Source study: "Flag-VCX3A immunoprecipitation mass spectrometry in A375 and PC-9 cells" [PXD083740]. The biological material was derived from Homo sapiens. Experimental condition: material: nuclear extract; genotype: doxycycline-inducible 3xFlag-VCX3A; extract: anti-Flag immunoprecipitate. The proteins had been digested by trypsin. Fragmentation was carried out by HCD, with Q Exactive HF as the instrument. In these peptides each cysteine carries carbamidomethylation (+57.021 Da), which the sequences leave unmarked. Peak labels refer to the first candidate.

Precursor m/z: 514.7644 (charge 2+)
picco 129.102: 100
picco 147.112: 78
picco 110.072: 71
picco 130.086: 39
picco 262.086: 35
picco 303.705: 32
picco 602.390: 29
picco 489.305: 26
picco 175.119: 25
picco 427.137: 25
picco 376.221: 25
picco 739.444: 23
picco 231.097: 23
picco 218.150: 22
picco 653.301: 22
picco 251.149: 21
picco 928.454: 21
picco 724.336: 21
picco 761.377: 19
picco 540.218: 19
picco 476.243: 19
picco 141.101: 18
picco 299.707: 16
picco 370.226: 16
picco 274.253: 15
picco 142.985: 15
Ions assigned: {"y1 +K": 147.112, "y2 +A": 218.150, "y4 +AS": 376.221, "y5 +L": 489.305, "y6 +L": 602.390, "y7 +H": 739.444, "y7++": 370.226, "b3 +CEH": 427.137, "b4 +L": 540.218, "b5 +L": 653.301, "b6 +A": 724.336, "y1-H2O": 129.102, "y1-NH3": 130.086, "a2": 262.086, "internal HL": 251.149, "imm. H": 110.072}
Best candidate: CEHLLASAK
Estimated probability: 0.99
Other possibilities: n/a
Mods: only the fixed ones; Formula: C43H73N13O14S; Calculated mass: 1027.5121 Da; Bond coverage: 7 of 8; Protein match: FK506-binding protein 15 (FKBP15, Q5T1M5); Residues: 809-817